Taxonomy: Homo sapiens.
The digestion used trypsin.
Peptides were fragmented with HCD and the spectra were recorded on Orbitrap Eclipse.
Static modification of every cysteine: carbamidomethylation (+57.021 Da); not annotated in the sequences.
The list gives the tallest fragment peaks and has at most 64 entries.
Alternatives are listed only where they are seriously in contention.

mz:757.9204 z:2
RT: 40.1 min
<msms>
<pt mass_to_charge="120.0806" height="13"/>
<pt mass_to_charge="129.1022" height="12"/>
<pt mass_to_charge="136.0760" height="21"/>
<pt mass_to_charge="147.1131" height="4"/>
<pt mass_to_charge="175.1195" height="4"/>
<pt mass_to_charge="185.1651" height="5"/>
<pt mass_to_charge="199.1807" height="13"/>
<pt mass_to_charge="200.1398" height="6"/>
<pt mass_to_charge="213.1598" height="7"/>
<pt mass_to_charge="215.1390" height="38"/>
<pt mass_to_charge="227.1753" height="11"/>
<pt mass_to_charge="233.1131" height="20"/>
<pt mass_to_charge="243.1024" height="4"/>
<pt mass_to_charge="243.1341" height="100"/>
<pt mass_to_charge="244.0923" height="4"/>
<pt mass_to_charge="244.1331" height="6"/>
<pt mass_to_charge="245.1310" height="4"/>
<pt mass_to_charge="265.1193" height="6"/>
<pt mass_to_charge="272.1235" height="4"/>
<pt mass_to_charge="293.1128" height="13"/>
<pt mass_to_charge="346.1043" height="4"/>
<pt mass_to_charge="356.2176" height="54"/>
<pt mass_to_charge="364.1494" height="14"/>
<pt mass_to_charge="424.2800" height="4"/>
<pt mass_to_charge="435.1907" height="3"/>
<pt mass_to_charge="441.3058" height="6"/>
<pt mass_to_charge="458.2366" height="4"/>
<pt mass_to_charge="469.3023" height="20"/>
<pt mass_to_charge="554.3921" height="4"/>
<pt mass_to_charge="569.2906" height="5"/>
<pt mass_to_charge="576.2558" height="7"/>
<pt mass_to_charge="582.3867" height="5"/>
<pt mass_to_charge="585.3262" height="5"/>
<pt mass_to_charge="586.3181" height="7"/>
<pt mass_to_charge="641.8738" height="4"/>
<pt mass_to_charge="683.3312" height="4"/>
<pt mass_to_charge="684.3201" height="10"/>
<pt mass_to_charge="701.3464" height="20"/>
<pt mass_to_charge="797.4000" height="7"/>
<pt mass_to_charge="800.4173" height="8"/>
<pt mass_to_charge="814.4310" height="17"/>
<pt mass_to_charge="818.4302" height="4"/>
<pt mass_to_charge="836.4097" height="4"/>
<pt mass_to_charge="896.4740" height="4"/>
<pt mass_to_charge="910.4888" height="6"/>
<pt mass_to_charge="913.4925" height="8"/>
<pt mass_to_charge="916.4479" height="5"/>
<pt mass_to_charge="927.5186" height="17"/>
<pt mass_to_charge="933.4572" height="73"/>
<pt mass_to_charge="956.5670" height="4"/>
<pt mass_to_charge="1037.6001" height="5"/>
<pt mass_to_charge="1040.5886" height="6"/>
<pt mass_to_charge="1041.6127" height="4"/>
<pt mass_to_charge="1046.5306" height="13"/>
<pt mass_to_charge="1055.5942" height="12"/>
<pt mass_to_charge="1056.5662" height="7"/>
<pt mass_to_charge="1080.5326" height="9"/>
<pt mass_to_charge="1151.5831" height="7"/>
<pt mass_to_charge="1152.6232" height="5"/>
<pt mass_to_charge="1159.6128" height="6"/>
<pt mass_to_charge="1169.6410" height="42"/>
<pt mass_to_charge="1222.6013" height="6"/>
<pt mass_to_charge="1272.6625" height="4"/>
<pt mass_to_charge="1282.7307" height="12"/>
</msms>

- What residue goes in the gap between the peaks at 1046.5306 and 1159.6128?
  gap=113.0822; residue=leucine or isoleucine (L/I); residue mass=113.0841

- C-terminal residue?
  D (aspartate).

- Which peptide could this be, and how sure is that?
    LELLIDKTENLVD | 0.99

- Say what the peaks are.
  int LV-CO at 185.1651 | int LL-CO at 199.1807 | int LV at 213.1598 | a2 at 215.1390 | int LL at 227.1753 | y2 at 233.1131 | b2 at 243.1341 | int EN at 244.0923 | b3 at 356.2176 | a4 at 441.3058 | b4 at 469.3023 | a5 at 554.3921 | b5 at 582.3867 | b10++ at 585.3262 | b11++ at 641.8738 | y7-H2O at 800.4173 | y7 at 818.4302 | y8 at 933.4572 | b9-H2O at 1037.6001 | y9 at 1046.5306 | b9 at 1055.5942 | b10-NH3 at 1152.6232 | y10 at 1159.6128 | b10 at 1169.6410 | b11 at 1282.7307

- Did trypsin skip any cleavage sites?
  Number missed: 1, directly after K7.

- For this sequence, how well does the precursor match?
  The error is +1.5 ppm, given a calculated m/z of 757.9192.

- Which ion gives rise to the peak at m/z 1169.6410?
  At m/z 1169.6410 the ion is b10, which denotes the first 10 residues (LELLIDKTEN), charge 1+.

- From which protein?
  Vesicle-associated membrane protein 7 (VAMP7, P51809), residues 154 to 166.